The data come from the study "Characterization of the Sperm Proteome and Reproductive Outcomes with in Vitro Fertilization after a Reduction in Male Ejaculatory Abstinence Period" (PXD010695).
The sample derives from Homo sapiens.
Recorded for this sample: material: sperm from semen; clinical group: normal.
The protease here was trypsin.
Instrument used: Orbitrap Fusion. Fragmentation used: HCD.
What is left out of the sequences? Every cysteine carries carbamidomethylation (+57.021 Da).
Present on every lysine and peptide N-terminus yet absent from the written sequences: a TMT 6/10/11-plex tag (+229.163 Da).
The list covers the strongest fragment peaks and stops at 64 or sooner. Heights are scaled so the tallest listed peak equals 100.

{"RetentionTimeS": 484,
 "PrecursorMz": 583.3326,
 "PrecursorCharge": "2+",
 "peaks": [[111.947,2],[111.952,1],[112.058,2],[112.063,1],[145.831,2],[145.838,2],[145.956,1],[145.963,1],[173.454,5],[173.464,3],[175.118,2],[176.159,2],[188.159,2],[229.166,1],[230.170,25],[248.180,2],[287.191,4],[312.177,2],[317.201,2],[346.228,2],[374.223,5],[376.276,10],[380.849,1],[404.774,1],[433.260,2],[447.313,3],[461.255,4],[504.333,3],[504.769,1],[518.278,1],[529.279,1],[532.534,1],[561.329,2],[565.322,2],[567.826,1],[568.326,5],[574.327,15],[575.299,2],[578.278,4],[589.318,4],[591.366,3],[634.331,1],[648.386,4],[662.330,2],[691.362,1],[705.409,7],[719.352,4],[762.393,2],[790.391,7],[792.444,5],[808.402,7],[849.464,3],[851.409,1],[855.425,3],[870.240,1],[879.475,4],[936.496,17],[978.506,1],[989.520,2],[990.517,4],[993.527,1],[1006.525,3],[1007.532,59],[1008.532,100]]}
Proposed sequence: GSSGGSGAK, probable
PTMs: only the fixed ones
Chemical formula: C42[13C]8H86N12[15N]2O17
Theoretical neutral mass: 1164.6504 Da
Order not fixed by the main ion series: none
Peak assignments:
intact tag: 230.170
b1: 287.191
a2: 346.228
b2: 374.223
y1: 376.276
a3: 433.260
y2: 447.313
b3: 461.255
y3: 504.333
b4: 518.278
prec-H2O++: 574.327
b5: 575.299
y4: 591.366
a6: 634.331
y5: 648.386
b6: 662.330
a7: 691.362
y6: 705.409
b7: 719.352
a8: 762.393
b8: 790.391
y7: 792.444
y8: 879.475